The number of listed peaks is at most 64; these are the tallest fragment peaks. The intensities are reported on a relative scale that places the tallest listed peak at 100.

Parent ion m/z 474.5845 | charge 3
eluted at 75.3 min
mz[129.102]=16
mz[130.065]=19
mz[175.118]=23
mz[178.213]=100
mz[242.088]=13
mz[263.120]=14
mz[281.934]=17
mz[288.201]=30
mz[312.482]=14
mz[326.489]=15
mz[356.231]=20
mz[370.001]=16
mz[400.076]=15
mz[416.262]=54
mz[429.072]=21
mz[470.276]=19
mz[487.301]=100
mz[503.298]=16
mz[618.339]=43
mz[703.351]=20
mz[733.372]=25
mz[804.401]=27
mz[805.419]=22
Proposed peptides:
* LK[+114.0429]FWDMAQLR [very strong, 99%]
Molecular formula: C65H100N18O16S | Calculated monoisotopic mass: 1420.7285 Da | Mass error: +2.2 ppm | Share of listed intensity explained: 54% | Backbone bonds with an ion: 8 of 9 | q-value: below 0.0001 | Source protein: WD repeat-containing protein 55 (WDR55, Q9H6Y2) | Organism: Homo sapiens | Precursor neutral mass: 1420.732 Da | Stretches of unproven order: L1-K2
Peak labels: 175.118: y1, 288.201: y2, 356.231: b2, 416.262: y3, 470.276: y4-NH3, 487.301: y4, 503.298: b3, 618.339: y5, 733.372: y6, 804.401: b5

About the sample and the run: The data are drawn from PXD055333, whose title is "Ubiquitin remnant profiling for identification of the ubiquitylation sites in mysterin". Source species: Homo sapiens. Sample details: strain: HEK293T; material: cells; genotype: mysterin wild type overexpression; extract: K-ε-GG ubiquitin remnant peptide enrichment. Proteolytic enzyme: trypsin. Instrument: Orbitrap Fusion Lumos; fragmentation: HCD.